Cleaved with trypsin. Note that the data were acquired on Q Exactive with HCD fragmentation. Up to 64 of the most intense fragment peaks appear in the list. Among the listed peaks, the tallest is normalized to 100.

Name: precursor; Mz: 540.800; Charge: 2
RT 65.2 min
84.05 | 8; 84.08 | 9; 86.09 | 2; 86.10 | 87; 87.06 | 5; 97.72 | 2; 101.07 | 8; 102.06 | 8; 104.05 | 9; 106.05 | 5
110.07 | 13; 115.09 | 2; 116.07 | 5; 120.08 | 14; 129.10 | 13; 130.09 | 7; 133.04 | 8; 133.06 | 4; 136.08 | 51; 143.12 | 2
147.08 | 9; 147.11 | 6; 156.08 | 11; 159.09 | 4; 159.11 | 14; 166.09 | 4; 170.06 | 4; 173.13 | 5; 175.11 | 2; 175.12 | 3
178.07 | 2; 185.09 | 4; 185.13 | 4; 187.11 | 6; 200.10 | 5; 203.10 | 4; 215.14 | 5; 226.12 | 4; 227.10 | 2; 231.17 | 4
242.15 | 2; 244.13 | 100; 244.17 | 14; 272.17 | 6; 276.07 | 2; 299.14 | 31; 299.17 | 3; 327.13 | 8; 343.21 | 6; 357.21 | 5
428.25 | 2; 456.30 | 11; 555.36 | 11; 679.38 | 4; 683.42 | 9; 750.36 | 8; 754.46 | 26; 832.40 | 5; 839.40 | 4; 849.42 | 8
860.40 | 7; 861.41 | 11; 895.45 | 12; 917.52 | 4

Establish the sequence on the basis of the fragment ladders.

The precursor appears at m/z 540.800 with charge 2+; its neutral mass is 1079.585 Da.

y-ion ladder, read starting at the C-terminus, from H2O plus a proton (19.018):
y1 175.12: +156.10 = R
y2 272.17: +97.05 = P
y3 343.21: +71.04 = A
y4 456.30: +113.09 = L/I
y5 555.36: +99.06 = V
y6 683.42: +128.06 = Q
y7 754.46: +71.04 = A
y8 917.52: +163.06 = Y
The whole peptide (MH+) lies 163.07 above the last y ion, matching Y

The match is YYAQVLAPR (calculated mass 1079.576 Da). The masses do not tell L from I, so that choice is not read from the ladders.

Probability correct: 99%
Fragment annotation:
84.05 imm. Q-17
86.10 imm. L/I
101.07 imm. Q
136.08 imm. Y
175.12 y1
272.17 y2
299.14 a2
299.17 internal AQV
327.13 b2
343.21 y3
456.30 y4
555.36 y5
683.42 y6
754.46 y7
917.52 y8